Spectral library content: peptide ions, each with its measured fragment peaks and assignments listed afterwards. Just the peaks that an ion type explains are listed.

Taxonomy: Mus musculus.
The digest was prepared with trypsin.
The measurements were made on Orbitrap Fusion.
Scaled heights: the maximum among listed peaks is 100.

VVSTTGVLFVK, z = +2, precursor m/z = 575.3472
'120.08': 6 (imm(F))
'129.10': 23 (y1-18)
'130.09': 6 (y1-17)
'147.11': 9 (y1)
'171.15': 84 (a2)
'187.11': 4 (int. VS)
'189.09': 4 (int. ST)
'199.14': 34 (b2)
'246.18': 5 (y2)
'286.18': 5 (b3)
'393.25': 8 (y3)
'506.34': 10 (y4)
'662.43': 13 (y6)
'763.47': 15 (y7)
'864.52': 10 (y8)
'933.53': 3 (y9-18)
'951.55': 100 (y9)
'1050.62': 6 (y10)
Posterior probability: 0.99

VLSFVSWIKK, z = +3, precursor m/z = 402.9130
'120.08': 34 (imm(F))
'129.10': 28 (y1-18)
'130.09': 7 (y1-17)
'147.11': 11 (y1)
'159.09': 13 (imm(W))
'173.13': 9 (int. LS-28)
'185.16': 52 (a2)
'187.11': 2 (int. VS)
'201.12': 5 (int. LS)
'207.11': 100 (int. SF-28)
'213.16': 12 (b2)
'219.15': 12 (int. FV-28)
'235.11': 34 (int. SF)
'242.19': 12 (int. IK)
'246.12': 5 (int. SW-28)
'247.14': 3 (int. FV)
'256.11': 2 (int. SW-18)
'257.20': 7 (y2-18)
'258.18': 2 (y2-17)
'272.18': 4 (int. WI-28)
'274.12': 23 (int. SW)
'275.21': 30 (y2)
'282.18': 3 (b3-18)
'300.17': 2 (int. WI)
'316.17': 3 (int. SFV-18)
'334.18': 6 (int. SFV)
'355.18': 16 (int. VSW-18)
'373.19': 8 (int. VSW)
'380.74': 2 (y6^2)
'387.20': 7 (int. SWI)
'388.29': 12 (y3)
'429.25': 1 (b4-18)
'454.27': 3 (y7^2)
'486.27': 3 (int. VSWI)
'497.79': 3 (y8^2)
'574.37': 9 (y4)
'661.40': 43 (y5)
'742.46': 2 (y6-18)
'743.47': 2 (y6-18 13C)
'760.47': 36 (y6)
'907.54': 8 (y7)
'994.57': 7 (y8)
Posterior probability: 0.99

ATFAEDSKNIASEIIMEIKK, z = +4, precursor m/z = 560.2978
'173.09': 59 (b2)
'191.12': 38 (int. FA-28)
'199.18': 22 (int. II-28)
'201.09': 14 (int. AE)
'215.14': 11 (int. EI-28)
'217.08': 10 (int. SE)
'219.11': 28 (int. FA)
'221.13': 37 (int. TF-28)
'227.18': 13 (int. II)
'242.19': 10 (int. IK)
'243.13': 18 (int. EI)
'249.12': 10 (int. TF)
'261.09': 9 (int. ME)
'275.21': 25 (y2)
'302.15': 17 (b3-18)
'348.16': 12 (int. FAE)
'374.17': 15 (int. IME)
'388.29': 20 (y3)
'437.77': 15 (y7^2)
'460.20': 14 (int. EDSK)
'487.27': 13 (int. EIIM)
'502.29': 10 (y8^2)
'517.34': 29 (y4)
'545.81': 12 (y9^2)
'640.35': 22 (y17^3)
'648.38': 100 (y5)
'689.37': 16 (y18^3)
'730.37': 11 (b14-18^2)
'761.46': 94 (y6)
'859.98': 23 (y15^2)
'874.54': 39 (y7)
'924.50': 30 (y16^2)
'960.02': 15 (y17^2)
'960.52': 30 (y17^2 13C)
'1003.59': 14 (y8)
'1090.62': 40 (y9)
'1161.66': 25 (y10)
Posterior probability: 0.99

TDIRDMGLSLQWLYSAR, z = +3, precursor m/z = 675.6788
'159.09': 40 (imm(W))
'173.13': 18 (int. LS-28)
'175.12': 21 (y1)
'201.12': 16 (int. LS)
'242.15': 10 (int. LQ)
'333.19': 11 (y3)
'358.16': 17 (b6-17^2)
'486.24': 13 (b9-18^2)
'496.25': 70 (y4)
'609.34': 64 (y5)
'708.85': 10 (b12^2)
'732.35': 9 (b6)
'789.36': 18 (b7)
'795.42': 100 (y6)
'902.45': 28 (b8)
'906.45': 25 (y7-17)
'923.48': 59 (y7)
'971.46': 42 (b9-18)
'989.48': 47 (b9)
'1036.55': 10 (y8)
'1074.58': 14 (a10)
'1102.56': 29 (b10)
'1230.62': 45 (b11)
Posterior probability: 0.99